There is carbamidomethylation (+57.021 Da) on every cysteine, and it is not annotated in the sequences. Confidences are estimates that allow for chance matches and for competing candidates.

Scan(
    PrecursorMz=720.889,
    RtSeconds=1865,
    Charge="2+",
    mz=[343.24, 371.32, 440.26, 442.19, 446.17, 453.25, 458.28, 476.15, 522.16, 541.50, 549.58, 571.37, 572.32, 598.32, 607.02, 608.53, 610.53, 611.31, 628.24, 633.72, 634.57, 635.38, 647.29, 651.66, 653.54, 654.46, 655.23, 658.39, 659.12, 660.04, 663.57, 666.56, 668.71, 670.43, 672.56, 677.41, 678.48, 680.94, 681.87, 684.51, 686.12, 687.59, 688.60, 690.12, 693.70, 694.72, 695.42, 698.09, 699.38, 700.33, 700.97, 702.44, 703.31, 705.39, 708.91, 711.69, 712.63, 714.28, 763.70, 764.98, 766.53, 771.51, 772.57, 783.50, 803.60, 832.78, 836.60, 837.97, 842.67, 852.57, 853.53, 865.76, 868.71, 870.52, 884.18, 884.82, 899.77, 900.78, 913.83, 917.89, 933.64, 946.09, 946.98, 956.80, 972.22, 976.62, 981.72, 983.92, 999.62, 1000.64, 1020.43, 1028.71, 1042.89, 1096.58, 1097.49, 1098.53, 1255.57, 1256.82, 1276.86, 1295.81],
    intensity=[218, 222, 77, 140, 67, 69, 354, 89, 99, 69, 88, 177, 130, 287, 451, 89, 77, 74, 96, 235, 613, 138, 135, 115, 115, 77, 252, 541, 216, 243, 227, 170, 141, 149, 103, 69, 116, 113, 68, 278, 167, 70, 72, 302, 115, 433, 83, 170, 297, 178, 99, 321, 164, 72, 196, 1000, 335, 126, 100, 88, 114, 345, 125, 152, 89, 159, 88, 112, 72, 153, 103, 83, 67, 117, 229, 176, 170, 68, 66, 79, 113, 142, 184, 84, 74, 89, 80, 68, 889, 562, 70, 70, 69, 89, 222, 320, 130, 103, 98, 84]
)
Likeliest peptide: DLNVDLLSLSSHK
Assignment confidence: 99%
Modified residues: none | Chemical formula: C62H105N17O22 | Matched intensity: 36% | Bonds covered: 9 of 12 | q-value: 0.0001 | Residues whose order the peaks leave open: D5-L6, S11-K13
Matched peaks: 371.32 y(3), 458.28 y(4), 571.37 y(5), 658.39 y(6), 771.51 y(7), 999.62 y(9), 1098.53 y(10), 607.02 y(11)(2+), 663.57 y(12)(2+), 343.24 b(3), 442.19 b(4), 670.43 b(6), 783.50 b(7), 870.52 b(8), 440.26 y(4)-H2O, 852.57 b(8)-H2O, 711.69 precursor-H2O(2+), 772.57 y(7) 13C, 1000.64 y(9) 13C

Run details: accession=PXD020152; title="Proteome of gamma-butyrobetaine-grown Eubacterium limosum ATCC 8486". The sample analysed here came from Eubacterium limosum. Proteome of Eubacterium limosum grown on gamma-butyrobetaine to identify enzymes for its demethylation. Four biological replicate cultures were analyzed; comparison to lactate-grown cells comes from earlier datasets. Sample conditions: strain: ATCC 8486; genome: CP019962.1; material: cells; treatment: gamma-butyrobetaine as growth substrate; dose: 50 mM; medium: defined anaerobic low salt medium. Protease used: trypsin. The spectra were recorded on Orbitrap Fusion. The fragment scans are low resolution (about ±0.5 m/z).